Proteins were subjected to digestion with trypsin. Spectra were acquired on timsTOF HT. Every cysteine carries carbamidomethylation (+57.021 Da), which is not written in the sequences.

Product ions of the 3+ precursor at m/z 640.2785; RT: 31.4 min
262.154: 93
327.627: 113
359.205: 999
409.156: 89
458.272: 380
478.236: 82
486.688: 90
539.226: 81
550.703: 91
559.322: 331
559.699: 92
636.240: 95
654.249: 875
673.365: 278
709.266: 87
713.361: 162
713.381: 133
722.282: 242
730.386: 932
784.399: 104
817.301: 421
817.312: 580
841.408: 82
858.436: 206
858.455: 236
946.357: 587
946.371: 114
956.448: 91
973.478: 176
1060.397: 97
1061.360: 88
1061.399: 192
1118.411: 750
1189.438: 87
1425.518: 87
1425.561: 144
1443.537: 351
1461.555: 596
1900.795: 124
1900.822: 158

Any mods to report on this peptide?
No modifications to list.

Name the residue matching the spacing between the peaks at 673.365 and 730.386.
The residue matching the gap of 57.021 is glycine (G), residue mass 57.021.

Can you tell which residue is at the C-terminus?
R (arginine).

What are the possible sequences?
HAQSDDYEDGAGNTVPSR [0.99]

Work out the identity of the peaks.
262.15 = y(2), 327.63 = b(6)^2, 359.21 = y(3), 409.16 = b(7)^2, 458.27 = y(4), 478.24 = y(10)-H2O^2, 539.23 = b(5), 550.70 = b(10)-H2O^2, 559.32 = y(5), 559.70 = b(10)^2, 636.24 = b(6)-H2O, 654.25 = b(6), 673.37 = y(6), 713.36 = y(7)-NH3, 722.28 = b(14)-H2O^2, 730.39 = y(7), 784.40 = y(8)-NH3, 817.31 = b(7), 841.41 = y(9)-NH3, 858.44 = y(9), 946.36 = b(8), 956.45 = y(10)-NH3, 973.48 = y(10), 1061.40 = b(9), 1118.41 = b(10), 1189.44 = b(11), 1443.54 = b(14)-H2O, 1461.56 = b(14)

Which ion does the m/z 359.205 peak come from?
m/z 359.205, ion y(3), the last 3 residues (PSR), charge 1+.